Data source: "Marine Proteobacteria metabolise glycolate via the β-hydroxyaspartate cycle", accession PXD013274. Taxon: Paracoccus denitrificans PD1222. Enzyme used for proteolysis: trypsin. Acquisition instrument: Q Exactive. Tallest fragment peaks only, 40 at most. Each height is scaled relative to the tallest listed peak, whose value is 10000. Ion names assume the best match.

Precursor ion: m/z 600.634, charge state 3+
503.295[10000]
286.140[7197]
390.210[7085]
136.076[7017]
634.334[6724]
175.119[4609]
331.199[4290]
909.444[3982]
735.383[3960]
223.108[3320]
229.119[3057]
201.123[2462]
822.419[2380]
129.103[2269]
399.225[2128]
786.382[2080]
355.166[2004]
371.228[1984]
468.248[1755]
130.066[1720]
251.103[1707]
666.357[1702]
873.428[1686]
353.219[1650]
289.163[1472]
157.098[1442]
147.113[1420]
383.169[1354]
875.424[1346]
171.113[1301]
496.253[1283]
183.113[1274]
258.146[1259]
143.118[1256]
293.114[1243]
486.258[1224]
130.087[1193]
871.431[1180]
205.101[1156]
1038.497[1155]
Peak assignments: y1 at 175.119, y2 at 289.163, y3 at 390.210, y4 at 503.295, y5 at 634.334, y6 at 735.383, y7 at 822.419, y8 at 909.444, y9 at 1038.497, b2 at 229.119, b3 at 286.140, b4 at 399.225, b8-H2O at 873.428, a2 at 201.123, a3 at 258.146, a4 at 371.228, internal-GL-CO at 143.118, internal-GL at 171.113, internal-SY-CO at 223.108, internal-SY at 251.103, internal-YE at 293.114, imm. Y at 136.076
Leading candidate: IDGLLSYESSTMLTNR, 99%
Monoisotopic mass: 1798.8771 Da
Intensity explained: 72%
Cleavages seen: 12 of 15
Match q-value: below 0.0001
Source protein: TonB-dependent receptor (Pden_2610, A1B5A3)
Species: Paracoccus denitrificans